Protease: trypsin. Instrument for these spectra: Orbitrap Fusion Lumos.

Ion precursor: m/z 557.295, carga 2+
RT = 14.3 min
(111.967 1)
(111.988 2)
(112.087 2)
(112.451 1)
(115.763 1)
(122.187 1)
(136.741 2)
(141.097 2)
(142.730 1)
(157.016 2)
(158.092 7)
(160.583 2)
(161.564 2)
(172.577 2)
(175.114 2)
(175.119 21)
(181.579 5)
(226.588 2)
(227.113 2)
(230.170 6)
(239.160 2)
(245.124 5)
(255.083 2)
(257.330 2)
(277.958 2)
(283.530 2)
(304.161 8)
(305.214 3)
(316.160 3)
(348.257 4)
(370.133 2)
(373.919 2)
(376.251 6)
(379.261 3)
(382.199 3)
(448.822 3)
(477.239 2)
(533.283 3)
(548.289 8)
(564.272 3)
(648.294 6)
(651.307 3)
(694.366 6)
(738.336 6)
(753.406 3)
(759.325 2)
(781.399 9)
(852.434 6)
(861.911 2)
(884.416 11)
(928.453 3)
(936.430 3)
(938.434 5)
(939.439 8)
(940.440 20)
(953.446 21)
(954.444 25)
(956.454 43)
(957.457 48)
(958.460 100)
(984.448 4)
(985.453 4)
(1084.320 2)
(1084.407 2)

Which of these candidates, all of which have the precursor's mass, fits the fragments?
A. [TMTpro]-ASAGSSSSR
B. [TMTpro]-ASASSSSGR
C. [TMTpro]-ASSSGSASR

Answer: C
b and y ions that find a matching peak: 5 for A, 4 for B and 9 for C.

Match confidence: almost certain
Explained peaks: 112.087 (imm(R-NH3)); 158.092 (y(1)-NH3+); 175.119 (y(1)+); 245.124 (y(2)-NH3+); 305.214 (whole tag); 316.160 (y(3)-NH3+); 348.257 (a(1)+); 376.251 (b(1)+); 477.239 (y(5)+); 548.289 (precursor-H2O++); 564.272 (y(6)+); 651.307 (y(7)+); 694.366 (b(5)+); 738.336 (y(8)+); 753.406 (a(6)+); 781.399 (b(6)+); 852.434 (b(7)+)